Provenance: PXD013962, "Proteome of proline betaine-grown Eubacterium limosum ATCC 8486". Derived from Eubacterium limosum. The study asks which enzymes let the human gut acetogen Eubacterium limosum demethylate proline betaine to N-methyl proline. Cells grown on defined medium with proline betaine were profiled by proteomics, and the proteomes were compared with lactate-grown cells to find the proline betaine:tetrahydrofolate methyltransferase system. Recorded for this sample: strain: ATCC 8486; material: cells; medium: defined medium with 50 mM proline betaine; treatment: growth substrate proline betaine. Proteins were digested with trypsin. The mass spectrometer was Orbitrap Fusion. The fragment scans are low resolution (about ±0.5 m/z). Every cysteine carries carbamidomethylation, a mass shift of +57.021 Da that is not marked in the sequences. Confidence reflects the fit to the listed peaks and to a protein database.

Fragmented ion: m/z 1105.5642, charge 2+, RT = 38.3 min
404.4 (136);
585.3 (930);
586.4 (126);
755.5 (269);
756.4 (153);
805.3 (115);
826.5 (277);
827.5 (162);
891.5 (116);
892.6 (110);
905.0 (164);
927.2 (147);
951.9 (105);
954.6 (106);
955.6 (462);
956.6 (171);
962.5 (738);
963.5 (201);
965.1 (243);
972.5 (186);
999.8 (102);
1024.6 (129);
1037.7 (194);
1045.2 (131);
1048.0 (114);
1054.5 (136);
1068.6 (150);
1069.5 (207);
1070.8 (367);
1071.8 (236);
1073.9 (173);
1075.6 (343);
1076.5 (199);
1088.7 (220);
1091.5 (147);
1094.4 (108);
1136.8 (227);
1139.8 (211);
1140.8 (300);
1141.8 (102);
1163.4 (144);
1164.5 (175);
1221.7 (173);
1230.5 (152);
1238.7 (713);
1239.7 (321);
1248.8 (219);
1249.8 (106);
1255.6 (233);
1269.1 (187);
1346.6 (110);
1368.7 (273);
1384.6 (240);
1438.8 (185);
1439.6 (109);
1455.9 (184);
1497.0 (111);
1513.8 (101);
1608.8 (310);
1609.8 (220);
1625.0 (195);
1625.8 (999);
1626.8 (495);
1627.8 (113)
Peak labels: y5 (585.3) | y7 (755.5) | y8 (826.5) | y9 (955.6) | y10 (1068.6) | y11 (1139.8) | y15 (1625.0) | y17²⁺ (927.2) | y19²⁺ (1048.0) | b11 (1255.6) | b12 (1384.6) | b15 (1625.8) | b9-NH3 (1054.5) | y7 isotope (756.4) | y8 isotope (827.5) | y9 isotope (956.6) | b15 isotope (1626.8)
Assignment: DELNNENLEALEAGLPN(+0.98)LLK (confidence 90%)
Formula: C95H156N24O36 | Monoisotopic mass: 2209.1114 Da | Backbone bonds with an ion: 9 of 19 | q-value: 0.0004 | Neutral mass: 2209.114 Da | Residues the ladder does not order: E2-L3, E6-E9, G14-L15, P16-K20